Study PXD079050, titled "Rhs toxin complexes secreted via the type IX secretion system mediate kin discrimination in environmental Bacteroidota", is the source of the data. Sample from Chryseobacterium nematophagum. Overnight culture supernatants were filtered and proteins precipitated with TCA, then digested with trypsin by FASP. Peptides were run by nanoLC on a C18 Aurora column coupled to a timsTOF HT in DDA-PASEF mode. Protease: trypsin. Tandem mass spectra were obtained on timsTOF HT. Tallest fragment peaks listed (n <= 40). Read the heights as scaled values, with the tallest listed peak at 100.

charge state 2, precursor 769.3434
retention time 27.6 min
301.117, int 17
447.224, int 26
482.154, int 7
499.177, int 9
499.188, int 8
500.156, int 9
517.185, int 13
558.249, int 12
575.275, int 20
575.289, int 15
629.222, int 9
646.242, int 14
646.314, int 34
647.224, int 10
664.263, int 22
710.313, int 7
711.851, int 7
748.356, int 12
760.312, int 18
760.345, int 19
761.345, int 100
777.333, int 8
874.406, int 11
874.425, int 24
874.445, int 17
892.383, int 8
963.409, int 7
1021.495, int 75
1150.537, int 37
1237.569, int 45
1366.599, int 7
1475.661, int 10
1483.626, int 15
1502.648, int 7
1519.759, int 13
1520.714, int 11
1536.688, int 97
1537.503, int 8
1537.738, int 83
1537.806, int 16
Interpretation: NGESEFIDAQGQDK 0.99
Modifications: none; Elemental formula: C63H96N18O27; Calculated mass: 1536.6692 Da; Mass error: +2.0 ppm; Matched intensity: 60%; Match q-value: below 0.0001; Stretches of unproven order: N1-G2, G11-K14
Assignments: 301.117 (b3), 447.224 (y4), 499.177 (b5-H2O), 500.156 (b5-NH3), 517.185 (b5), 558.249 (y5-NH3), 575.275 (y5), 646.242 (b6-H2O), 646.314 (y6), 647.224 (b6-NH3), 664.263 (b6), 760.312 (b7-NH3), 760.345 (p-H2O 2+), 761.345 (y7), 777.333 (b7), 874.425 (y8), 892.383 (b8), 963.409 (b9), 1021.495 (y9), 1150.537 (y10), 1237.569 (y11), 1366.599 (y12)